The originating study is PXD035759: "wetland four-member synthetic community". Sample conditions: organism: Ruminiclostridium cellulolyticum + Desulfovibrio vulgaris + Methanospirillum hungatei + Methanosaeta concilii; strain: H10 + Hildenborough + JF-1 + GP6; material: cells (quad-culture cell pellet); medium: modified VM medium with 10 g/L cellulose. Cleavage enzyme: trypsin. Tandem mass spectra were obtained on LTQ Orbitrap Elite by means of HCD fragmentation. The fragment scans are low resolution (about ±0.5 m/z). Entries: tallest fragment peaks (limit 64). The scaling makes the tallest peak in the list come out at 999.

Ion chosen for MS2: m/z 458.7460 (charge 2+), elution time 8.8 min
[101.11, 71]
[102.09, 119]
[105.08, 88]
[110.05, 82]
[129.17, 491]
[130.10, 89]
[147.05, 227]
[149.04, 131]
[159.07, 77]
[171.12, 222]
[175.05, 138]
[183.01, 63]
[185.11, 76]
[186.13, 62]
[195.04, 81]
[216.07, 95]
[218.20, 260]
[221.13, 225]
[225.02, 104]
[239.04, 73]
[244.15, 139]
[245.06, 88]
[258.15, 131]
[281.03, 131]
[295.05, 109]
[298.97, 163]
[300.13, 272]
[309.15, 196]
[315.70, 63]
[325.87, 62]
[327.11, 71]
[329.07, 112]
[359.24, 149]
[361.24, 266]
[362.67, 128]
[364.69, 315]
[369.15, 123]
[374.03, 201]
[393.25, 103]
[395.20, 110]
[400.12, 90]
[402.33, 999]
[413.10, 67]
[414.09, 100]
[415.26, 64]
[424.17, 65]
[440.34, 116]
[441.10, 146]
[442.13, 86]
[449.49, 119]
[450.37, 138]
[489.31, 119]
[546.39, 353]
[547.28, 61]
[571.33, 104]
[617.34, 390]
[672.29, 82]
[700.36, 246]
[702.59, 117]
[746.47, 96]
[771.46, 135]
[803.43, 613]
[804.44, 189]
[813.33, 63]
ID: IGEAGKGER (near certain, 99%)
Modifications: none | Backbone bonds with an ion: 7 of 8 | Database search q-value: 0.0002 | From protein: Glucanase (Ccel_0732, B8I7V4) | Organism: Ruminiclostridium cellulolyticum | Neutral mass: 915.477 Da
Marked peaks:
[101.11, 71] ?
[102.09, 119] ?
[105.08, 88] ?
[110.05, 82] ?
[129.17, 491] ?
[130.10, 89] ?
[147.05, 227] ?
[149.04, 131] ?
[159.07, 77] ?
[171.12, 222] b2
[175.05, 138] y1
[183.01, 63] ?
[185.11, 76] ?
[186.13, 62] ?
[195.04, 81] ?
[216.07, 95] ?
[218.20, 260] ?
[221.13, 225] ?
[225.02, 104] ?
[239.04, 73] ?
[244.15, 139] ?
[245.06, 88] ?
[258.15, 131] ?
[281.03, 131] ?
[295.05, 109] ?
[298.97, 163] ?
[300.13, 272] b3
[309.15, 196] y6^2+
[315.70, 63] ?
[325.87, 62] ?
[327.11, 71] ?
[329.07, 112] ?
[359.24, 149] ?
[361.24, 266] y3
[362.67, 128] ?
[364.69, 315] y7-H2O^2+
[369.15, 123] ?
[374.03, 201] ?
[393.25, 103] ?
[395.20, 110] ?
[400.12, 90] ?
[402.33, 999] y8^2+
[413.10, 67] ?
[414.09, 100] ?
[415.26, 64] ?
[424.17, 65] ?
[440.34, 116] ?
[441.10, 146] ?
[442.13, 86] ?
[449.49, 119] ?
[450.37, 138] ?
[489.31, 119] y4
[546.39, 353] y5
[547.28, 61] y5 iso1
[571.33, 104] ?
[617.34, 390] y6
[672.29, 82] ?
[700.36, 246] ?
[702.59, 117] ?
[746.47, 96] y7
[771.46, 135] ?
[803.43, 613] y8
[804.44, 189] y8 iso1
[813.33, 63] ?